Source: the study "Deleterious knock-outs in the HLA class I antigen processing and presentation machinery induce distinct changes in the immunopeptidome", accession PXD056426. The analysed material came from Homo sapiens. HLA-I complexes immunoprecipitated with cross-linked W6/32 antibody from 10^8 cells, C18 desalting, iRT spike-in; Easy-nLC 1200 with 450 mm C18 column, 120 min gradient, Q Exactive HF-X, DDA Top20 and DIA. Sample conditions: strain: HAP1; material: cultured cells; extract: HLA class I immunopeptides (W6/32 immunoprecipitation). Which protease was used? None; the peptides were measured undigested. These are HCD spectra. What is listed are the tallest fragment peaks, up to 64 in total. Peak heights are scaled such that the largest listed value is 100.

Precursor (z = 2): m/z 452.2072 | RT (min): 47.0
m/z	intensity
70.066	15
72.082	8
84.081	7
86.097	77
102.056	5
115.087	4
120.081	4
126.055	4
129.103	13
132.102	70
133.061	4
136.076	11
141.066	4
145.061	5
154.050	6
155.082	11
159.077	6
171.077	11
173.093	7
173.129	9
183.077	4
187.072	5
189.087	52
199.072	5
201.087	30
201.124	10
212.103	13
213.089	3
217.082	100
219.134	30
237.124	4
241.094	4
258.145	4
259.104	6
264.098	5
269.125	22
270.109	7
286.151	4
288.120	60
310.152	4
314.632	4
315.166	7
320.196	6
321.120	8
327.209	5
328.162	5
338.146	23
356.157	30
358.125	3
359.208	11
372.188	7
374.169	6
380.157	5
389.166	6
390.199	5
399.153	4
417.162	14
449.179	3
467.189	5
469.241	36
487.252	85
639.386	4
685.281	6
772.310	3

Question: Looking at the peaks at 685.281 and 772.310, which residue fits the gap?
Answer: The step is 87.029; serine (S) has residue mass 87.032 and matches it.

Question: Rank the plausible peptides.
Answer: SEAEPGGGSL [0.99]

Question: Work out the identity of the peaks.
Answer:
- 70.07: P immonium
- 86.10: L/I immonium
- 102.06: E immonium
- 132.10: y1
- 145.06: internal-GS
- 155.08: internal-PG
- 173.09: internal-EA-CO
- 183.08: internal-EA-H2O
- 189.09: a2
- 199.07: b2-H2O
- 201.09: internal-EA
- 201.12: y2-H2O
- 212.10: internal-PGG
- 217.08: b2
- 219.13: y2
- 258.15: y3-H2O
- 259.10: internal-GGGS
- 269.13: internal-PGGG
- 270.11: b3-H2O
- 288.12: b3
- 315.17: y4-H2O
- 356.16: internal-PGGGS
- 372.19: y5-H2O
- 389.17: a4
- 390.20: y5
- 399.15: b4-H2O
- 417.16: b4
- 469.24: y6-H2O
- 487.25: y6
- 685.28: b8
- 772.31: b9

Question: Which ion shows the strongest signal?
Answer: m/z 217.082: b2, the first 2 residues (SE), charge 1+.